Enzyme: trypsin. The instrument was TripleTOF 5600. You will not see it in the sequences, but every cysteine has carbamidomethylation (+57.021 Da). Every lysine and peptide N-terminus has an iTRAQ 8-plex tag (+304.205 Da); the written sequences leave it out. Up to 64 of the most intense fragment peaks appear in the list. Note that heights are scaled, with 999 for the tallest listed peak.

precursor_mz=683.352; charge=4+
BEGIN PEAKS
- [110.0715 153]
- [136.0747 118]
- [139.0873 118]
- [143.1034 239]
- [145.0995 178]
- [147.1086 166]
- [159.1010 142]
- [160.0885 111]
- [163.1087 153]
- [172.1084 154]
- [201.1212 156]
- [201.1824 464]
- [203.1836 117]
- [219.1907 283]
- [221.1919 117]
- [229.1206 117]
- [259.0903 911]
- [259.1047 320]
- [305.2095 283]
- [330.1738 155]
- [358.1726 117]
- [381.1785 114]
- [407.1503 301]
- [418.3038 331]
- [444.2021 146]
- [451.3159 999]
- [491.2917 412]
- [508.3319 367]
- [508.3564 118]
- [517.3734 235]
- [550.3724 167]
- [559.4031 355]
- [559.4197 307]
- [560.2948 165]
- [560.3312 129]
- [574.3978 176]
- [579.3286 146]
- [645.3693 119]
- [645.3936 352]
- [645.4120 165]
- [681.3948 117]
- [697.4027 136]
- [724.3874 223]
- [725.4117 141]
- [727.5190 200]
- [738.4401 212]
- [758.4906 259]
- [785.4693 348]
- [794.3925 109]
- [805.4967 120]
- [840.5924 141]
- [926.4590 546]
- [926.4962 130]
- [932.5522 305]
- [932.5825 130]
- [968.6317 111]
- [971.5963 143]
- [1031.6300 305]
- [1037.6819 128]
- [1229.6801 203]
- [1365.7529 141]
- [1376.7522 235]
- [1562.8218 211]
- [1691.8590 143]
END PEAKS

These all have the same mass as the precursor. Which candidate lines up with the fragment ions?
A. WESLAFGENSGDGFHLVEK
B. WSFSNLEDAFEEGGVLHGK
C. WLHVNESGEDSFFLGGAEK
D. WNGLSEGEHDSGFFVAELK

Option B: WSFSNLEDAFEEGGVLHGK.

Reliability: 0.99
Fragment matches:
* 110.0715 = imm(H)
* 451.3159 = y1
* 491.2917 = b1
* 508.3319 = y2
* 645.3936 = y3
* 697.4027 = a3
* 724.3874 = y11 2+
* 758.4906 = y4
* 926.4590 = b5
* 971.5963 = y7
* 1229.6801 = y9
* 1376.7522 = y10
* 1562.8218 = y12
* 1691.8590 = y13